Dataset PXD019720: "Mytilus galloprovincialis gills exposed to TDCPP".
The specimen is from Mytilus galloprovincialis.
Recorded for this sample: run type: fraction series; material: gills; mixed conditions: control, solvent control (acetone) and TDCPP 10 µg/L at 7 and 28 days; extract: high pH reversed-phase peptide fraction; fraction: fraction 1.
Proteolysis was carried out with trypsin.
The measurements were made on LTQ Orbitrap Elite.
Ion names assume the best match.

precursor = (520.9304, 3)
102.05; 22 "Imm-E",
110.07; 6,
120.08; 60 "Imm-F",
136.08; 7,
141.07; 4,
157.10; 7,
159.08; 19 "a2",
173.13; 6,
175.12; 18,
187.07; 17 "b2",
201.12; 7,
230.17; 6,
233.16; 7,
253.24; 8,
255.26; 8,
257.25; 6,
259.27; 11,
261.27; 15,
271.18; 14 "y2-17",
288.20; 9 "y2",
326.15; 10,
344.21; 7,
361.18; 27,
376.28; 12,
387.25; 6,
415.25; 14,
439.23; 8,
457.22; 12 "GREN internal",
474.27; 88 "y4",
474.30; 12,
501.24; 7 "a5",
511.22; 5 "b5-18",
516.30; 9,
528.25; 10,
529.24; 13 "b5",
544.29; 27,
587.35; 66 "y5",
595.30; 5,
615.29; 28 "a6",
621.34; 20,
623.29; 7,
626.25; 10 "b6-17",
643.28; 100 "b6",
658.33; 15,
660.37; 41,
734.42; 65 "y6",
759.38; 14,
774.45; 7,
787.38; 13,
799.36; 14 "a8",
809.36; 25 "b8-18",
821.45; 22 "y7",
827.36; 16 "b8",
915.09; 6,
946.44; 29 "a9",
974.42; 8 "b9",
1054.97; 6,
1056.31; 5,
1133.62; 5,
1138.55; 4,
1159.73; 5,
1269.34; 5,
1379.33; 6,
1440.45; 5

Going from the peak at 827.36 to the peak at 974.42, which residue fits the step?
The residue matching the gap of 147.06 is phenylalanine (F), residue mass 147.07.

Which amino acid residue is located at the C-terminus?
Leucine or isoleucine, symbol L/I.

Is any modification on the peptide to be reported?
The answer is no.

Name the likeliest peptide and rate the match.
DAGRENPSFIGERL
Confidence in the match: secure

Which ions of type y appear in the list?
y2, y4, y5, y6 and y7.

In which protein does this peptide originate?
Transporter (MGAL_10B032290, A0A8B6HIQ2), residues 683 to 696.